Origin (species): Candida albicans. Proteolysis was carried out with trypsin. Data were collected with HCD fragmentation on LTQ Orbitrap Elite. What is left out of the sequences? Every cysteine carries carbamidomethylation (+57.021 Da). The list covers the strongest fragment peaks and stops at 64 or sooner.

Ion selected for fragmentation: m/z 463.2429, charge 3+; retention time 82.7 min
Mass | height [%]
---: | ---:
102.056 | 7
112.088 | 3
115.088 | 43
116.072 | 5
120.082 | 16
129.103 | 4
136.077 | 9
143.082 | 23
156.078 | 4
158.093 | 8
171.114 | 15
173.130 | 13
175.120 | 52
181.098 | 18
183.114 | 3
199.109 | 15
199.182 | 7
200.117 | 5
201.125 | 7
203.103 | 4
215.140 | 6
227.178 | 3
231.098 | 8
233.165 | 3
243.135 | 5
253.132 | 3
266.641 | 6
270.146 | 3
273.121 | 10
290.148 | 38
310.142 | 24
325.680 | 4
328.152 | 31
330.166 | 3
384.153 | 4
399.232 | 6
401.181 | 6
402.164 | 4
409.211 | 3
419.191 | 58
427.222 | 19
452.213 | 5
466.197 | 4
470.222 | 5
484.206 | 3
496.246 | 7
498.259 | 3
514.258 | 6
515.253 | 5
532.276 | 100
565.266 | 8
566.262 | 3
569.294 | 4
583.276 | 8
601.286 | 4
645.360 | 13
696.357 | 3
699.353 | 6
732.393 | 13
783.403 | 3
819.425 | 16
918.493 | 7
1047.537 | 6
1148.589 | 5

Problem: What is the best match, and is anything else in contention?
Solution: AAPTEVSSILEDR - very high

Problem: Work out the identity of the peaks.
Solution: 102.06 is E immonium, 112.09 is R-NH3 immonium, 115.09 is a2, 143.08 is b2, 158.09 is y1-NH3, 171.11 is internal PT-CO, 173.13 is internal SI-CO, 175.12 is y1, 181.10 is internal PT-H2O, 183.11 is internal SI-H2O, 199.11 is internal PT, 199.18 is internal IL-CO, 201.13 is internal SI, 203.10 is internal TE-CO, 215.14 is internal LE-CO, 227.18 is internal IL, 231.10 is internal TE, 243.14 is internal LE, 266.64 is y4^2, 270.15 is internal APT, 273.12 is y2-NH3, 290.15 is y2, 310.14 is internal PTE-H2O, 328.15 is internal PTE, 330.17 is internal TEV, 401.18 is y3-H2O, 402.16 is y3-NH3, 419.19 is y3, 427.22 is internal PTEV, 452.21 is b5-H2O, 470.22 is b5, 514.26 is internal PTEVS, 515.25 is y4-NH3, 532.28 is y4, 569.29 is b6, 601.29 is internal PTEVSS, 645.36 is y5, 732.39 is y6, 819.43 is y7, 918.49 is y8, 1047.54 is y9, 1148.59 is y10

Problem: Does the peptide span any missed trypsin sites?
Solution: No.

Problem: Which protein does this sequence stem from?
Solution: ATP synthase subunit alpha (ATP1, A0A1D8PDC4), residues 41 to 53.

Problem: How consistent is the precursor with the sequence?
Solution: By calculation the m/z is 463.2403, which means an error of +5.6 ppm.